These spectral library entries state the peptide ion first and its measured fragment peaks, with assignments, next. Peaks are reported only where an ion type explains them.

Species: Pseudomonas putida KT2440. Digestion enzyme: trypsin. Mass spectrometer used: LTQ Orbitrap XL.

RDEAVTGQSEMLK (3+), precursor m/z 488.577
101.071[11][Q immonium]  129.102[81][y1-H2O]  130.086[10][y1-NH3]
147.113[30][y1]  260.197[12][y2]  401.177[26][b3]
472.214[100][b4]  543.290[29][a5]  571.283[72][b5]
607.311[19][y5]  792.393[23][y7]  893.439[33][y8]
Match confidence: 0.99